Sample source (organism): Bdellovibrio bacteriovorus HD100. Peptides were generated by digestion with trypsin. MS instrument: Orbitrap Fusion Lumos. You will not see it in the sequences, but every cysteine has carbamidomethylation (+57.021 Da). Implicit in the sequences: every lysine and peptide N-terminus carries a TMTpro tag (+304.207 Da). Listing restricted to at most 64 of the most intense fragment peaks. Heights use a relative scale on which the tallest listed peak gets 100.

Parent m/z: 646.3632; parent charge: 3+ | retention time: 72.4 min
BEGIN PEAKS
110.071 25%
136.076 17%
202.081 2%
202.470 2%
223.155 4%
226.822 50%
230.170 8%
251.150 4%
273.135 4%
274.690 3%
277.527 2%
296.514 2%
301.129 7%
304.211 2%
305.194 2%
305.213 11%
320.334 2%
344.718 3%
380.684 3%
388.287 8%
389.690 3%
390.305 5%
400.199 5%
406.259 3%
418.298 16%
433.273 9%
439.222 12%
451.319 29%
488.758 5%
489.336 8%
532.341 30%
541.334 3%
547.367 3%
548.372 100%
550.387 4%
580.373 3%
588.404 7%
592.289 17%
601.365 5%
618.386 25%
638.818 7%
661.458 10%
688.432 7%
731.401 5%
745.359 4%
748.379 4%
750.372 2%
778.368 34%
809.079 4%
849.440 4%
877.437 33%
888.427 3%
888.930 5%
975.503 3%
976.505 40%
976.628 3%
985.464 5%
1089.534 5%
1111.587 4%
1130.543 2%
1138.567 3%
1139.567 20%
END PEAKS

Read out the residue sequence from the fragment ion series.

The precursor m/z of 646.3632 at charge 3+ translates to a neutral mass of 1936.068 Da.

y series, read from the C-terminus, beginning at water plus a proton (19.018):
y1 451.319: +432.301 = K(+304.21)
y2 548.372: +97.053 = P
y3 661.458: +113.086 = L/I
Gap from the last y ion to MH+: 1275.62 = a gap, not read here

The b ladder begins at 1.007 (a proton) and is read from the N-terminus:
b? 592.289: +591.282 = a gap, not read here
b? 778.368: +186.079 = W
b? 877.437: +99.069 = V
b? 976.505: +99.068 = V
b? 1139.567: +163.062 = Y

From b 1139.567, y 661.458 and the neutral mass: 137.06 = H

Together the steps give (591.282 Da)WVVYHLPK, with each open stretch written as its mass. Any L could be I.

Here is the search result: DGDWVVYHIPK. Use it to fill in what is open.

591.282 = (tmtpro)-DGD (calculated 591.282)
Peptide mass: 1936.070 Da (calculated).

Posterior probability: 99%
Peak identities: immonium H at 110.071; immonium Y at 136.076; internal HI-CO at 223.155; internal HI at 251.150; internal YH-CO at 273.135; y(2)++ at 274.690; internal YH at 301.129; cleaved tag at 305.213; internal VYH at 400.199; y(1) at 451.319; y(2) at 548.372; b(3) at 592.289; b(8)++ at 638.818; y(3) at 661.458; a(4) at 750.372; b(4) at 778.368; a(5) at 849.440; b(5) at 877.437; b(6) at 976.505; b(7) at 1139.567